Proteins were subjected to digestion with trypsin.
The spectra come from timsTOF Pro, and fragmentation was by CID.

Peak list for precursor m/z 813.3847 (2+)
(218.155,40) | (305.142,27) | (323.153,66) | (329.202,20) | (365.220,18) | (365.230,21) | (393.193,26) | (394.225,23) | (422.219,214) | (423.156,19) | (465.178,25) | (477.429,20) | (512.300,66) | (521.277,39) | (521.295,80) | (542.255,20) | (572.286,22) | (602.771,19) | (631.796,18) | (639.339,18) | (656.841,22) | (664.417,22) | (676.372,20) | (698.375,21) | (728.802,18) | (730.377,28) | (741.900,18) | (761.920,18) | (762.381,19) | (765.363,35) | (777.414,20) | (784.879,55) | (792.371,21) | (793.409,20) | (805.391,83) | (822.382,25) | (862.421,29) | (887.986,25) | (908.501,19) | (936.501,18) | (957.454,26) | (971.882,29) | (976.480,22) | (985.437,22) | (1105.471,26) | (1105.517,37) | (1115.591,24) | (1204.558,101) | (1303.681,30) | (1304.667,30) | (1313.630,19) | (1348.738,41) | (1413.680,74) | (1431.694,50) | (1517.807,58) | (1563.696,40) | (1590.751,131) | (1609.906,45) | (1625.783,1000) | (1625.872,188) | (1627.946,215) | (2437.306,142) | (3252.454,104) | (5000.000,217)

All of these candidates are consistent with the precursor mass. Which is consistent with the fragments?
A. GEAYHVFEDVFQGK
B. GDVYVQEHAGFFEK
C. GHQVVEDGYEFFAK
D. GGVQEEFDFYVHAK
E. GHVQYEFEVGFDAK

C fits best. Matched b and y ions per candidate: 1 for A, 1 for B, 11 for C, 1 for D and 6 for E.

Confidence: near certain, 99%
Peak assignments: 218.16 y2; 305.14 b3-H2O; 323.15 b3; 365.22 y3; 422.22 b4; 521.28 b5; 602.77 y10^2+; 765.36 b7; 784.88 y13^2+; 822.38 b8; 957.45 a9; 985.44 b9; 1105.47 y9; 1204.56 y10; 1413.68 y12-H2O; 1431.69 y12